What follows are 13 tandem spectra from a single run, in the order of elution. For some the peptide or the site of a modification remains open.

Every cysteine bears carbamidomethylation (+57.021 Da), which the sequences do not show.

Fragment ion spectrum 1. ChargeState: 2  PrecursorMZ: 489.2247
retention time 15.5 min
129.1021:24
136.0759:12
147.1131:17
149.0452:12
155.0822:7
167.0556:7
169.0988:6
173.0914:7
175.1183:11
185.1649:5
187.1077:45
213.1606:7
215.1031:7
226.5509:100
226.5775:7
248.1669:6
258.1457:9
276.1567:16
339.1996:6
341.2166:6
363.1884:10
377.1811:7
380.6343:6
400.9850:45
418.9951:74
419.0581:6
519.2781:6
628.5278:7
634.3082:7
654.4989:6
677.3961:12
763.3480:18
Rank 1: DVEDGVSEK (99%)
Calculated mass: 976.4349 Da
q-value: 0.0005
Order taken from the database: D1-V2, G5-V6
What each peak is: y1-H2O 129.10 | y1 147.11 | a2 187.11 | b2 215.10 | y2-H2O 258.15 | y2 276.16 | y3 363.19 | y5 519.28 | y6 634.31 | y7 763.35

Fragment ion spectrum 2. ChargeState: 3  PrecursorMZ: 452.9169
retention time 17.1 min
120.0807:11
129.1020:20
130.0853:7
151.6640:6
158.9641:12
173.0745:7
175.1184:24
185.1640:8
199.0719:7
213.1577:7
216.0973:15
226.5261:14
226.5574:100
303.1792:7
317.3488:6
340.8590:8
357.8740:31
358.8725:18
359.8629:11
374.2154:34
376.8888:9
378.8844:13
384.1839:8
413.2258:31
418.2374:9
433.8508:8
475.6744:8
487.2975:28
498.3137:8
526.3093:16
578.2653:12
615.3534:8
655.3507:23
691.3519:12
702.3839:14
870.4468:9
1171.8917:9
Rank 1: RQQLESQIAQR (99%)
Calculated mass: 1355.7270 Da
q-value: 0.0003
Order taken from the database: R1-Q3
What each peak is: y1 175.12 | y2 303.18 | y3 374.22 | b3 413.23 | y4 487.30 | a4 498.31 | b4 526.31 | y5 615.35 | b5 655.35 | y6 702.38 | b7 870.45

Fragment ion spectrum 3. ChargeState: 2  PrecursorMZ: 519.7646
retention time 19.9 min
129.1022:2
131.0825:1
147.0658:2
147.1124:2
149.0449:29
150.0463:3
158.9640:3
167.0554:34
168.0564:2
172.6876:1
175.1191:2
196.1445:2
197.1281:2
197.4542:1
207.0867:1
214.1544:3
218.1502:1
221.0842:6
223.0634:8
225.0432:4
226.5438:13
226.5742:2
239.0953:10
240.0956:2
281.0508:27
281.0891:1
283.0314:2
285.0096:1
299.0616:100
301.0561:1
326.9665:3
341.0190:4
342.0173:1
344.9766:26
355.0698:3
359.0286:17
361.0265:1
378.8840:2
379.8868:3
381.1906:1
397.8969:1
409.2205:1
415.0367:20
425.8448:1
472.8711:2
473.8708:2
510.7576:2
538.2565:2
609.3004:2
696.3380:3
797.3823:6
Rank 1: QITSAEYAR (90%)
Calculated mass: 1037.5142 Da
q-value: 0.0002
Order taken from the database: Q1-I2, Y7-A8
What each peak is: y1 175.12 | a2 214.15 | y3 409.22 | prec-H2O^2+ 510.76 | y4 538.26 | y5 609.30 | y6 696.34 | y7 797.38

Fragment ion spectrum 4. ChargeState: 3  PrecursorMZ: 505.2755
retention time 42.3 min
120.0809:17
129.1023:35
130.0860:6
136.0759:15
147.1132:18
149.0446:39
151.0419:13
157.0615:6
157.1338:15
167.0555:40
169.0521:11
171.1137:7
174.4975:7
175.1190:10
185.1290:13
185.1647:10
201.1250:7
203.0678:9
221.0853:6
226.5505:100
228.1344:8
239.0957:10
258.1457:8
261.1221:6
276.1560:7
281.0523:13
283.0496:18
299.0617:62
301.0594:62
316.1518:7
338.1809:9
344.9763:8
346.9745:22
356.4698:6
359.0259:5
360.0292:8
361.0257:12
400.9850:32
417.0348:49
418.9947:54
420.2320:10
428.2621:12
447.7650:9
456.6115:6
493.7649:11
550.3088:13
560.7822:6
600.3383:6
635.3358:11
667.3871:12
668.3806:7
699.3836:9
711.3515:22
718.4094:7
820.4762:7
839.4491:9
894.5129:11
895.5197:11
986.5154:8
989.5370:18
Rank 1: SDLVIFKGDLNHR (90%)
Calculated mass: 1512.8049 Da
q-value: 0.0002
Order taken from the database: S1-D2, G8-H12
What each peak is: Imm-F 120.08 | y1 175.12 | b2 203.07 | b3 316.15 | y7^2+ 420.23 | y8^2+ 493.76 | y9^2+ 550.31 | y6 711.35 | y7 839.45 | y8 986.52

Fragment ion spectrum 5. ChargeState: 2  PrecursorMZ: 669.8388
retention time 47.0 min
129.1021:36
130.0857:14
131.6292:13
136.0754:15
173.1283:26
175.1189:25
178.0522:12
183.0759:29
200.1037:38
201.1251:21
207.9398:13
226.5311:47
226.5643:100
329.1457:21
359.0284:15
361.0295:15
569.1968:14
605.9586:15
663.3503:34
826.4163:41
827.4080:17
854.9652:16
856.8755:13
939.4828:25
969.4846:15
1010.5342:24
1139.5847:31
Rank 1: AQEALYPVYER (99%)
Calculated mass: 1337.6616 Da
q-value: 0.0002
Order taken from the database: A1-Q2, P7-E10
What each peak is: Imm-Y 136.08 | y1 175.12 | b2-NH3 183.08 | b2 200.10 | b3 329.15 | y5 663.35 | y6 826.42 | y7 939.48 | y8 1010.53 | y9 1139.58

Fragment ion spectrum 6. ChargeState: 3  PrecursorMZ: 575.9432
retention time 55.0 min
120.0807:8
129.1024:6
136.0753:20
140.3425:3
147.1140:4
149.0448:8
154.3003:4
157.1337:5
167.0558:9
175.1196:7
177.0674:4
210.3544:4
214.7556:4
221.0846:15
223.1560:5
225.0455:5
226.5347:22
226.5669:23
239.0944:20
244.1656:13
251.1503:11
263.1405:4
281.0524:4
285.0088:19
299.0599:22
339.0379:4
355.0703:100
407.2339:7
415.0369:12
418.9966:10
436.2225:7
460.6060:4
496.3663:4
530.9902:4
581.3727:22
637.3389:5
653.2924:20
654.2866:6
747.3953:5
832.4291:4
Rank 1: HITDADVSSYVMYPK (90%)
Calculated mass: 1724.8080 Da
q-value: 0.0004
Order taken from the database: H1-I2, T3-D6, V7-Y10, V11-M12
What each peak is: y1-H2O 129.10 | Imm-Y 136.08 | y1 147.11 | a2 223.16 | y2 244.17 | b2 251.15 | y3 407.23 | y5 637.34 | b6 653.29

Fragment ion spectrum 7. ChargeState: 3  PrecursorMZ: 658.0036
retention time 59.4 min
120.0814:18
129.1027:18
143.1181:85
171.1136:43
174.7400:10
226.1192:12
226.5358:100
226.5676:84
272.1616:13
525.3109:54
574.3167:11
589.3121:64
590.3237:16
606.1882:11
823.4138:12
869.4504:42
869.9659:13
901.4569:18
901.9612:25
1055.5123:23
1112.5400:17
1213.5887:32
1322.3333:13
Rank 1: AVTGPVIDRDFPDPGLM[+15.9949]R (60%); or anything else (40%)
What each peak is: Imm-F 120.08 | a2 143.12 | b2 171.11 | b3 272.16 | b6 525.31 | y5 589.31 | y16-CH4SO^2+ 869.45 | y16^2+ 901.46 | y16^2+ isotope 901.96

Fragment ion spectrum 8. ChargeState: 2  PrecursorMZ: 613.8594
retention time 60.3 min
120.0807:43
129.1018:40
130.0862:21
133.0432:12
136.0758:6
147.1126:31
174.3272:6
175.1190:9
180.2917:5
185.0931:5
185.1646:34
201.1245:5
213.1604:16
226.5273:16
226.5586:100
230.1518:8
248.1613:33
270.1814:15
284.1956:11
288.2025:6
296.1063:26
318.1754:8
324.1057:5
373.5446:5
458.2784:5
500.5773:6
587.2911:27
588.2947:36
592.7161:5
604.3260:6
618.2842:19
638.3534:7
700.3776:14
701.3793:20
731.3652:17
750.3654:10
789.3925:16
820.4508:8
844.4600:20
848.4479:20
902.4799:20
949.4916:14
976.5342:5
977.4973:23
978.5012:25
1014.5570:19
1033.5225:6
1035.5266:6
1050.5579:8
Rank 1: VIGILLGQDNGK (99%)
Calculated mass: 1225.7030 Da
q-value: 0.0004
Order taken from the database: V1-I2, G7-D9, N10-G11
What each peak is: y1-H2O 129.10 | y1-NH3 130.09 | y1 147.11 | a2 185.16 | b2 213.16 | b3 270.18 | int IGI 284.20 | y3 318.18 | y6 618.28 | y7 731.37 | y8 844.46 | y10 1014.56

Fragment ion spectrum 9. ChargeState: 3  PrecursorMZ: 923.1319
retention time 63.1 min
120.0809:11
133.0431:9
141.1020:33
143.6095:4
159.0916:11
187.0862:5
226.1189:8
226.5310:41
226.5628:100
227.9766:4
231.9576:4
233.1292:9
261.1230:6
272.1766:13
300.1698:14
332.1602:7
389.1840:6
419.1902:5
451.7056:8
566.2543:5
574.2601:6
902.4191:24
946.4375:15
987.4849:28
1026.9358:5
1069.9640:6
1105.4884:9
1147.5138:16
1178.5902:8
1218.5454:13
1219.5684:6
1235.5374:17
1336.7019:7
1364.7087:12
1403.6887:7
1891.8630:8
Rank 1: VVQEGRPGANGLWPQYIPPTETDSR (60%); or anything else (40%)
What each peak is: Imm-W 159.09 | y8^2+ 451.71 | y8 902.42 | y10 1178.59 | b13 1364.71 | y12 1403.69

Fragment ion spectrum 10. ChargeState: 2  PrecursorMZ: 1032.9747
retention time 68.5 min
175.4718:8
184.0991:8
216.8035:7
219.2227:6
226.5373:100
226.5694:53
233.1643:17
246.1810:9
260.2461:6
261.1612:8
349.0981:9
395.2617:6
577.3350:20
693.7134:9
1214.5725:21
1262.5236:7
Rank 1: FIECGMISGYNSEPYAVK (60%); or anything else (40%)
What each peak is: a2 233.16 | y2 246.18 | b2 261.16 | int CGM 349.10 | y5 577.34 | y11 1214.57

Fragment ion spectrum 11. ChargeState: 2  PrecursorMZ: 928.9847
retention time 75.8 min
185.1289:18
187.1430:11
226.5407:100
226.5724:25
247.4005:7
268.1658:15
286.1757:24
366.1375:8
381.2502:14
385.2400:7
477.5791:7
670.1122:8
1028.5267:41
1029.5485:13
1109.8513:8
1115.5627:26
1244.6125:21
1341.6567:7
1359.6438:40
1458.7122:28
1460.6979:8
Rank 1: ALTIVDESPDLASAVEAR (90%)
Calculated mass: 1855.9527 Da
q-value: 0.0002
Order taken from the database: A1-L2, P9-R18
What each peak is: b2 185.13 | b3-H2O 268.17 | b3 286.18 | b4-H2O 381.25 | y10 1028.53 | y11 1115.56 | y12 1244.61 | y13 1359.64 | y14 1458.71

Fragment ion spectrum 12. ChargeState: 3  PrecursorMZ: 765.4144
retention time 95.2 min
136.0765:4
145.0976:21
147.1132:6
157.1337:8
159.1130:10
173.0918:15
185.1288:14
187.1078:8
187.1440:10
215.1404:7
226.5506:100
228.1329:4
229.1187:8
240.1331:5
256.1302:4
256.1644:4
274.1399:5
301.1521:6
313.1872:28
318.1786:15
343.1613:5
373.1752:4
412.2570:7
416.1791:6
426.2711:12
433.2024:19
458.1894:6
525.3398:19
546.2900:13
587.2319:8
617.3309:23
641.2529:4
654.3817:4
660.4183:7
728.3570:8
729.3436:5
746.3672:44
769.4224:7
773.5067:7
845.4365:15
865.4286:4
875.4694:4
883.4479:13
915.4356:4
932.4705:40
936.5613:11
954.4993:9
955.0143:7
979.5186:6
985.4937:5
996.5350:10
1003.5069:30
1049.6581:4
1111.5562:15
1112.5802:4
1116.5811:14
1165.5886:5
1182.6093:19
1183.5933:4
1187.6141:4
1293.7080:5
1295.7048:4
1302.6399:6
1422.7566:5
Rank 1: TATLASVDLEDELYIFRPIK (90%)
Calculated mass: 2293.2206 Da
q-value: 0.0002
Order taken from the database: T1-A2, A5-S6, V7-L9, D11-E12, F16-I19
What each peak is: Imm-Y 136.08 | a2 145.10 | y1 147.11 | b2 173.09 | b3-H2O 256.13 | b3 274.14 | y5 660.42 | y6 773.51 | y14^2+ 875.47 | y7 936.56 | y16^2+ 954.50 | y8 1049.66 | y10 1293.71 | y11 1422.76

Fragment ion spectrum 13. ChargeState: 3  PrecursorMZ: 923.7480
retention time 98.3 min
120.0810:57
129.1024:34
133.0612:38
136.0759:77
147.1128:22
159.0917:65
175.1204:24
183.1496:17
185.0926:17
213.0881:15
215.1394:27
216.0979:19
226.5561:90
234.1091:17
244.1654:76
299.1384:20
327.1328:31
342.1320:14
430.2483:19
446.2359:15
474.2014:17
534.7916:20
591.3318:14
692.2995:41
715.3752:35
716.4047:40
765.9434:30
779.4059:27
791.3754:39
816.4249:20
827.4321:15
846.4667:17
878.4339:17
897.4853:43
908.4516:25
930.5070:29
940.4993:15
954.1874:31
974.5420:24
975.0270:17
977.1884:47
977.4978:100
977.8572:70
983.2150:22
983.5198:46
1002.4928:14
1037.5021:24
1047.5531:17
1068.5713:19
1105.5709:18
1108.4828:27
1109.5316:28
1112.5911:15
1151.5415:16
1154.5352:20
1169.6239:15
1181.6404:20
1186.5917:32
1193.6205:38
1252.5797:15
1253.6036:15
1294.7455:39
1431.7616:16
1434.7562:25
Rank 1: ELGENWSDKPNDYLMWVMDEAAR (60%); or anything else (40%)
What each peak is: Imm-Y 136.08 | Imm-W 159.09 | y1 175.12 | a2 215.14 | y4 446.24 | y6 692.30 | y7 791.38 | y9 1108.48 | b11-H2O 1252.58

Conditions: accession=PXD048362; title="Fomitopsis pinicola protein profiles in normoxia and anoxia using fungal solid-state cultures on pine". Origin (species): Fomitopsis pinicola. The peptides result from digestion with trypsin. Source instrument: Orbitrap Exploris 480.